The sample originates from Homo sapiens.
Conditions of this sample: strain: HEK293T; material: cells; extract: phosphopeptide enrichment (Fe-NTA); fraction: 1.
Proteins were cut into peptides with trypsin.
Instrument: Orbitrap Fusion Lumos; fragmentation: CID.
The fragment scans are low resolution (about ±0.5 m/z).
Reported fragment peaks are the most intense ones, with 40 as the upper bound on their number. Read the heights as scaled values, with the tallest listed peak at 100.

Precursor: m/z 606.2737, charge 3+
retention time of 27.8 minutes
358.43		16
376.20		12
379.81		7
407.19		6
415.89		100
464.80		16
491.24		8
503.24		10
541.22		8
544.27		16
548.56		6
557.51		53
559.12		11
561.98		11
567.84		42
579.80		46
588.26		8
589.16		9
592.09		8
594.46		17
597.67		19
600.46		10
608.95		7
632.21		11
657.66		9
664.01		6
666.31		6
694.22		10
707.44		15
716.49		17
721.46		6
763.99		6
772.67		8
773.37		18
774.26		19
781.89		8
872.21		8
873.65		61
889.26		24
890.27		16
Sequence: [TMT6plex]-S[Phospho]RMEDQEENTLR
How sure: almost certain, 99%
Other contenders: -
Elemental formula: C66[13C]4H119N21[15N]O30PS | Share of listed intensity explained: 38% | Backbone bonds with an ion: 4 of 11 | Protein: ATPase family AAA domain-containing protein 2B (ATAD2B, Q9ULI0) | Position in protein: 950-961 | Observed mass: 1815.799 Da | Residues whose order the peaks leave open: S1-E4, Q6-E7, N9-R12
Fragment assignments:
415.89	b5-H3PO4(2+)
889.26	y7
716.49	b10-H3PO4(2+)
544.27	b7-H3PO4(2+)
464.80	b5(2+)
890.27	y7+i
358.43	b4-H3PO4(2+)
632.21	y5
503.24	y4
600.46	precursor-H2O(3+)
657.66	b8(2+)
772.67	b11-H3PO4(2+)
608.95	b8-H3PO4(2+)
407.19	b4(2+)